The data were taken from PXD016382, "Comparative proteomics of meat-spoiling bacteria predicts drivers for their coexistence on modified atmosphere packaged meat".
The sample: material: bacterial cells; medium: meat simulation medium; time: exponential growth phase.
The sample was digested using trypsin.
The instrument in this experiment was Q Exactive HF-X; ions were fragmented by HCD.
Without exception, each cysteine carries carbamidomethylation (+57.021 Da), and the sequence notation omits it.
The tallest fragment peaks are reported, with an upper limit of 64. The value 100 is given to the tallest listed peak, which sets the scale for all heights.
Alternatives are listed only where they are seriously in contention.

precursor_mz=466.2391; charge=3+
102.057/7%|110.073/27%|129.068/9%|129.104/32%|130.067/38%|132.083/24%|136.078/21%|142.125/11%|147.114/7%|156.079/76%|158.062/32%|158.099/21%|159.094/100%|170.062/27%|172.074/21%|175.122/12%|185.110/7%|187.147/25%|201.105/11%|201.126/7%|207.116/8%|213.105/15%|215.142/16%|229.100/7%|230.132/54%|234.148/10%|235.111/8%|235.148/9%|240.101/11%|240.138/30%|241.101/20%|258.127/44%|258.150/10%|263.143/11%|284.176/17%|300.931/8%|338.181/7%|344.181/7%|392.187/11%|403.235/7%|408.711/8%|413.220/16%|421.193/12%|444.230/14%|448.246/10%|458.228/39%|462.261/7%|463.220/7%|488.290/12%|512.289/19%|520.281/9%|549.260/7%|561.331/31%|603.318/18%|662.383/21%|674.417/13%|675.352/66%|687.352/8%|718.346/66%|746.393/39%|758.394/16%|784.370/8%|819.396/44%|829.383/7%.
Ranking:
  LSVHNGEEQLDR (strong, 90%)
Calculated mass: 1395.6743 Da | Precursor error: +15.2 ppm | Bonds covered: 4 of 11 | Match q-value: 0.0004 | Protein: HPr kinase/phosphorylase (hprK, A0AAW9JVU7) | Precursor neutral mass: 1395.695 Da
Fragment matches: 110.073 H immonium, 175.122 y1, 403.235 y3, 829.383 y7-NH3, 549.260 y9(2+), 201.126 b2